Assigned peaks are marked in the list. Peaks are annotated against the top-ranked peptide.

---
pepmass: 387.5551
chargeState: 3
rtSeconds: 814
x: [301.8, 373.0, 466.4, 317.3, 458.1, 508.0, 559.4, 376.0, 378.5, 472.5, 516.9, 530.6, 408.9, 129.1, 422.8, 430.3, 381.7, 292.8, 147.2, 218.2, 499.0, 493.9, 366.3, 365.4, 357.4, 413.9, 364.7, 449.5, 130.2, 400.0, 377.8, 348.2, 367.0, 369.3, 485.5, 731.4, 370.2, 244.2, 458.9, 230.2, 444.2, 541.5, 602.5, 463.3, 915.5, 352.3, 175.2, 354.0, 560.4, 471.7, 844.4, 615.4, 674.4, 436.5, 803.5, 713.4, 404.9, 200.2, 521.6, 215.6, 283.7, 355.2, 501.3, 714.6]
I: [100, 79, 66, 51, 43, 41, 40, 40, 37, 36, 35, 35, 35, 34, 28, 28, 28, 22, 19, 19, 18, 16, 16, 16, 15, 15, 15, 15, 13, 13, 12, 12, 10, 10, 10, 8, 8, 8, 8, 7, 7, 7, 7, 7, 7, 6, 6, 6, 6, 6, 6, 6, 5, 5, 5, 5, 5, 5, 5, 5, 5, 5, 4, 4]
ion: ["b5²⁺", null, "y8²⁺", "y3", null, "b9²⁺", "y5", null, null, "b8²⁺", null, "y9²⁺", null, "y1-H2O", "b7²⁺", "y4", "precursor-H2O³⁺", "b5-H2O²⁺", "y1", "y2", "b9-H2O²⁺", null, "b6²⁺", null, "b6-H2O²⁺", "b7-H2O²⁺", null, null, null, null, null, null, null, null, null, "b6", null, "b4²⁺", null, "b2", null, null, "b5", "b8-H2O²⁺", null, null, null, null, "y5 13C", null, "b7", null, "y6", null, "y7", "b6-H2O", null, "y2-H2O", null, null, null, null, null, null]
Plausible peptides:
- TKKEDEIVAK - 0.99
PTMs: none
Elemental formula: C50H89N13O18
Calculated monoisotopic mass: 1159.6449 Da
Precursor mass error: -1.2 ppm
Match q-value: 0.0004
Observed mass: 1159.643 Da

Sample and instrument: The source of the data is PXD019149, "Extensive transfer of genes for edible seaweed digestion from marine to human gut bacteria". Sample species: Bacteroides thetaiotaomicron. The sample: strain: 3731. The proteins were cleaved with trypsin. The measurements used LTQ Orbitrap Classic as the mass spectrometer and CID for fragmentation. MS2 resolution: low (0.5 m/z tolerance).